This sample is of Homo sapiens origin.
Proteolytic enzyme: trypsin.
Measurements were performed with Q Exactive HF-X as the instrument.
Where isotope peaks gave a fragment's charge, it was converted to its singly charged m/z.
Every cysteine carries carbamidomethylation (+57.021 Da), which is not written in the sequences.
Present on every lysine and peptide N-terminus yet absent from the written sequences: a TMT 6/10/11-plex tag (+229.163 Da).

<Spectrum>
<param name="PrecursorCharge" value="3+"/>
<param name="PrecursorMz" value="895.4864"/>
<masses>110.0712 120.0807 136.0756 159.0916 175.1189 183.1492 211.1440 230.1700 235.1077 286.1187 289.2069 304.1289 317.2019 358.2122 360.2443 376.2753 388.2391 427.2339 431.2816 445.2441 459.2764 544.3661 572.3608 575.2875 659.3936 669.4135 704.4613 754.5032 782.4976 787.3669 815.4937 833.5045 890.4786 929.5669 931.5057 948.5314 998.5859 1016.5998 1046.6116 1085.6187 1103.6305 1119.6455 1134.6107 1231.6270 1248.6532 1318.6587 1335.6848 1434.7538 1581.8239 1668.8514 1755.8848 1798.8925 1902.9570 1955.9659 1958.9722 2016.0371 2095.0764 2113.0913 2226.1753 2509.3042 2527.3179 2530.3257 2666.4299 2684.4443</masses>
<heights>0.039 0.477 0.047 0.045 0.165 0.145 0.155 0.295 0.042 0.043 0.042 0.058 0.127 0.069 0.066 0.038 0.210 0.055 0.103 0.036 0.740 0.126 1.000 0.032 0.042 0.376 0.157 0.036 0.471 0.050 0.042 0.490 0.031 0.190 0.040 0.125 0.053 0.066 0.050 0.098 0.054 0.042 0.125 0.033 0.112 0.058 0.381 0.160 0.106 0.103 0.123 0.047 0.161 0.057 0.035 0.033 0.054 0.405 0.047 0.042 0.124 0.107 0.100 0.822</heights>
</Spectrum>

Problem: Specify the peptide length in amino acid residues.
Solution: It contains 20 residues.

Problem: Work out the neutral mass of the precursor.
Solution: The calculation (m/z − 1.00728) × 3 returns 2683.437 Da.

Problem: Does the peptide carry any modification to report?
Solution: No modification to report.

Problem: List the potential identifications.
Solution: SAALPIFSSFVSNWDEATKR
Certainty: 99%

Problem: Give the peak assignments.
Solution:
ion	m/z
immonium F	120.0807
immonium W	159.0916
y1	175.1189
int. LP-CO	183.1492
int. LP	211.1440
tag ion	230.1700
int. FS	235.1077
a1	289.2069
b1	317.2019
int. PIF	358.2122
a2	360.2443
b2	388.2391
a3	431.2816
int. PIFS	445.2441
b3	459.2764
a4	544.3661
b4	572.3608
int. EATK	659.3936
b5	669.4135
y4	704.4613
a6	754.5032
b6	782.4976
y5-H2O	815.4937
y5	833.5045
b7	929.5669
y6-NH3	931.5057
y6	948.5314
b8-H2O	998.5859
b8	1016.5998
b9-H2O	1085.6187
b9	1103.6305
y7	1134.6107
y8-NH3	1231.6270
y8	1248.6532
y9-NH3	1318.6587
y9	1335.6848
y10	1434.7538
y11	1581.8239
y12	1668.8514
y13	1755.8848
y14	1902.9570
y15	2016.0371
y16-H2O	2095.0764
y16	2113.0913
y17	2226.1753
parent	2684.4443

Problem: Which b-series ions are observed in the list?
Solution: b1, b2, b3, b4, b5, b6, b7, b8 and b9.

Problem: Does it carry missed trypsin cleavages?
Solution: Missed sites: 1, after K19.